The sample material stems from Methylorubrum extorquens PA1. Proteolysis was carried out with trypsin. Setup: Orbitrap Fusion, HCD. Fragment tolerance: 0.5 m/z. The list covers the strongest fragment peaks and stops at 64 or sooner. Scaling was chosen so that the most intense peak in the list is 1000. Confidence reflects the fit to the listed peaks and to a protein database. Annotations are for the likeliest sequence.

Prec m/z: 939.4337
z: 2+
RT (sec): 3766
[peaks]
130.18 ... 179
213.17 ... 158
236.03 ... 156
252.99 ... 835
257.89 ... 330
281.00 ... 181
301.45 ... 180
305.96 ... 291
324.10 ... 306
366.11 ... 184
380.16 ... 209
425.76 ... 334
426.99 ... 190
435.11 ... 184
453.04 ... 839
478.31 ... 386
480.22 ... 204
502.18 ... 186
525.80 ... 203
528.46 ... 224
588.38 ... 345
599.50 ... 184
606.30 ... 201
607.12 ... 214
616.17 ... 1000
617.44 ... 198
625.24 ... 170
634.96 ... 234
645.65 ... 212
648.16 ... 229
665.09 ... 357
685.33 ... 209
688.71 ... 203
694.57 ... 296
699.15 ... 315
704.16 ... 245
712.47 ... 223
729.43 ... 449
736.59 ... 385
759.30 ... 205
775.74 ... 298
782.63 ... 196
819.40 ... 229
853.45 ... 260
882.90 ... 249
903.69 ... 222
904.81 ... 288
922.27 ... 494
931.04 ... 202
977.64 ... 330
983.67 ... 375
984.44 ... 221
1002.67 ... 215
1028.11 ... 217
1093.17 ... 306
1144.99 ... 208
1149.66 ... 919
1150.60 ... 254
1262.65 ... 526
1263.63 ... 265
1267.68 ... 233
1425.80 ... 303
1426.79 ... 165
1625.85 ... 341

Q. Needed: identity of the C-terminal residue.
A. K, that is, lysine.

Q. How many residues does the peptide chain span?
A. The peptide is 17 residues long.

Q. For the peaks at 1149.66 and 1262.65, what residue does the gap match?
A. A residue mass of 113.08, that of leucine or isoleucine (L/I), matches the observed gap of 112.99.

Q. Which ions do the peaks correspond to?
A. 478.31: y4 | 977.64: y9 | 1149.66: y11 +GD | 1262.65: y12 +L | 1425.80: y13 +Y | 1625.85: y15 +AE | 252.99: b2 +DH | 324.10: b3 +A | 453.04: b4 +E | 616.17: b5 +Y | 729.43: b6 +L | 736.59: b14^2 | 130.18: y1-NH3 | 435.11: b4-H2O | 1150.60: y11 iso1 | 1263.63: y12 iso1 | 1426.79: y13 iso1

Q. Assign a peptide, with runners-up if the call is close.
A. DHAEYLGDTVEAVAMEK
Reliability: almost certain, 99%

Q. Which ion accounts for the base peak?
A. m/z 616.17 = b5; the first 5 residues (DHAEY), charge 1+.

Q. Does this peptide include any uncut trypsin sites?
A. Zero missed sites.